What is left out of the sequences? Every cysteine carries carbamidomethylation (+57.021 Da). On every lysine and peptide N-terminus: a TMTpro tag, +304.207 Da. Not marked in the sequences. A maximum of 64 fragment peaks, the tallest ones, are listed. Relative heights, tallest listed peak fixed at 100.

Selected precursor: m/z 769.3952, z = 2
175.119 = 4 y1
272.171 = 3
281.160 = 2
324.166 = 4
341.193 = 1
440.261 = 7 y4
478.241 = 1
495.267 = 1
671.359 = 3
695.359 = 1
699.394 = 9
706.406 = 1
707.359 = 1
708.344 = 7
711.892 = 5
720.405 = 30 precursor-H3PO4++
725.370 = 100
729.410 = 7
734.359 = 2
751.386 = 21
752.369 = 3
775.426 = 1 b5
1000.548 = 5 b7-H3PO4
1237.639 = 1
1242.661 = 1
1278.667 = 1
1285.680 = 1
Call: AAQAERS[Phospho]PPAR
Posterior probability: 90%
Runners-up: none close
Modified residues: phosphorylation on S7; Calculated monoisotopic mass: 1536.7734 Da; Explained intensity: 21%; Backbone bonds with an ion: 3 of 10; Protein match: Zinc finger protein 445 (ZNF445, P59923); Protein's organism: Homo sapiens; Precursor neutral mass: 1536.776 Da

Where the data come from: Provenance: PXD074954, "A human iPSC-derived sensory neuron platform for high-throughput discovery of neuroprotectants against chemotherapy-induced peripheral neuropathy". The sample was sourced from Homo sapiens. Sample conditions: run type: fraction series; extract: Fe-NTA phosphopeptide enrichment; fraction: 9. Enzymatic digestion was performed using trypsin. Setup: Orbitrap Ascend, HCD.